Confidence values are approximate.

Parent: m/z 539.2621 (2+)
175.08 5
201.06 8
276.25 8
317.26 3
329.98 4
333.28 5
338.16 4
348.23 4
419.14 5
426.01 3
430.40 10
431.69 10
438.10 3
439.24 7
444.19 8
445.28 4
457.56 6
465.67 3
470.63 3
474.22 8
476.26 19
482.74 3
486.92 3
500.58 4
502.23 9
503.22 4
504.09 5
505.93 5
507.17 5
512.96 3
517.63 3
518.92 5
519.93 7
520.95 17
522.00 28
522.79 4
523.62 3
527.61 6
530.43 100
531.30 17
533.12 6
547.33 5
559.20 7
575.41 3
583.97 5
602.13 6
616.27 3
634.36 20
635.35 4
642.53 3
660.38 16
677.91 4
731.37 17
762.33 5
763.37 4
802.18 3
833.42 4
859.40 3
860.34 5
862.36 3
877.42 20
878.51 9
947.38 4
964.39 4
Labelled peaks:
| m/z | ion |
|---|---|
| 530.43 | parent-H2O^2 |
| 877.42 | y8 |
| 634.36 | y6 |
| 476.26 | y4 |
| 430.40 | y8-H2O^2 |
| 878.51 | y8 isotope |
| 444.19 | b4 |
| 276.25 | y2 |
| 201.06 | b2 |
| 439.24 | y8^2 |
| 175.08 | y1 |
| 762.33 | y7 |
| 547.33 | y5 |
| 947.38 | y9-NH3 |
| 964.39 | y9 |
| 635.35 | y6 isotope |
| 482.74 | y9^2 |
| 859.40 | y8-H2O |
| 616.27 | y6-H2O |
Interpretation: LSDQSAAETR - confident
Calculated monoisotopic mass: 1076.5098 Da | Cleavages seen: 8 of 9 | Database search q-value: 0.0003 | Protein match: DJ-1/PfpI domain-containing protein (KP509_37G011600, A0A8T2Q6A4) | Species: Ceratopteris richardii

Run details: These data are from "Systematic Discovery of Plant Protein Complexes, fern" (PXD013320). The material is from Ceratopteris richardii. Conditions of this sample: run type: fraction series; material: frond extract; extract: native extract, size exclusion chromatography. Enzyme used for proteolysis: trypsin. Instrument for these spectra: Orbitrap Fusion. Expect fragment mass errors of up to 0.5 m/z.